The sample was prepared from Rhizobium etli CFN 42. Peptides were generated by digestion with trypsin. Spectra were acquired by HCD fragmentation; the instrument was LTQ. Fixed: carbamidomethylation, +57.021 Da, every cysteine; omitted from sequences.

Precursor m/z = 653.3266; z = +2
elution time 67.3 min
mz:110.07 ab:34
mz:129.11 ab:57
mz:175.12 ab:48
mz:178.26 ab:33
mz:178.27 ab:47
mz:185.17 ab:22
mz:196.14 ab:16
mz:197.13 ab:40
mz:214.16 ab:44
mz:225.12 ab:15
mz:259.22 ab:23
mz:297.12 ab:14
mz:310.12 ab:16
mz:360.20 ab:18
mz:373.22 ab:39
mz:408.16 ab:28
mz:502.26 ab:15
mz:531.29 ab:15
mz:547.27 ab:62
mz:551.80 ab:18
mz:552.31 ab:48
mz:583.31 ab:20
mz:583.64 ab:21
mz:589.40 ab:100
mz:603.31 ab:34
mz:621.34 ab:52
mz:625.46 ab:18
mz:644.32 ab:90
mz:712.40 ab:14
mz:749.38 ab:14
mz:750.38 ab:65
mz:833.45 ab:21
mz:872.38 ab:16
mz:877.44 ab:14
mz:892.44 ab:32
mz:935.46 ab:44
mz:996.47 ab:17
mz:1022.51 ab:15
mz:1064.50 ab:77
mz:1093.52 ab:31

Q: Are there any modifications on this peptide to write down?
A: No modification to report.

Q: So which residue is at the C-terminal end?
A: That is arginine (R).

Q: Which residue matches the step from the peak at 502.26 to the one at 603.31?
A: A residue mass of 101.05, that of threonine (T), matches the observed gap of 101.05.

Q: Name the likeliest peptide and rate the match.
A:
1) QIEGQFTEPTR (0.99)

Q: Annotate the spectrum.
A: y1 (175.12); a2 (214.16); b2-17 (225.12); y3 (373.22); y4 (502.26); y5 (603.31); prec-18(2+) (644.32); y6 (750.38); y8 (935.46); y9 (1064.50)